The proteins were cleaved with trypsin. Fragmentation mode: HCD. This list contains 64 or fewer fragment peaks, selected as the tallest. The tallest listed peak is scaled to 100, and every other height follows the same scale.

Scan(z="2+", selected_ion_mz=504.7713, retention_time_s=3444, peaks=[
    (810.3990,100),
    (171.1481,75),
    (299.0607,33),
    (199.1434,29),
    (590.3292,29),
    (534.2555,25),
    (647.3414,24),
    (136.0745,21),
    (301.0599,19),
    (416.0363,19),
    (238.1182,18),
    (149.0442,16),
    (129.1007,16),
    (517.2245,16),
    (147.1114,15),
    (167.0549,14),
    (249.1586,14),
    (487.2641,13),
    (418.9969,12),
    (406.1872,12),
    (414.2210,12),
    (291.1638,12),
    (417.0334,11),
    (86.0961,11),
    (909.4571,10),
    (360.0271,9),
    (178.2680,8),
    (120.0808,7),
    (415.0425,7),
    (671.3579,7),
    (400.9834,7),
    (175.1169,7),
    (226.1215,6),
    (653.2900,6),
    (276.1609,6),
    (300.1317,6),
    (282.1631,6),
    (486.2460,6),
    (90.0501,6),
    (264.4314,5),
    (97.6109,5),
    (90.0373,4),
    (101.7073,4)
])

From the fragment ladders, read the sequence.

The precursor, m/z 504.7713 with charge state 2+, has neutral mass 1007.528 Da.

y ions read from the C-terminal end; the starting point is water plus a proton (19.018):
y1 147.1114: +128.0936 = K
y3 291.1638: +144.0524 = a gap (could be G + S, in either order)
y4 406.1872: +115.0234 = D
y5 534.2555: +128.0683 = Q
y6 647.3414: +113.0859 = L/I
y7 810.3990: +163.0576 = Y
y8 909.4571: +99.0581 = V
Delta (MH+ - last y): 99.08 = V

The steps fix VVYLQD{144.0524}K, where a mass stands for residues that they leave open. Mass does not tell L from I, so L stands for either.

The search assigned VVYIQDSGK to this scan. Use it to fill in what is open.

Gap 144.0524 -> SG (144.053)
Peptide mass: 1007.529 Da (calculated).

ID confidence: very strong, 99%
Peak labels: y1 at 147.1114, y3 at 291.1638, y4 at 406.1872, y5 at 534.2555, y6 at 647.3414, y7 at 810.3990, y8 at 909.4571, b2 at 199.1434, y1-H2O at 129.1007, y5-NH3 at 517.2245, a2 at 171.1481, imm. L/I at 86.0961, imm. Y at 136.0745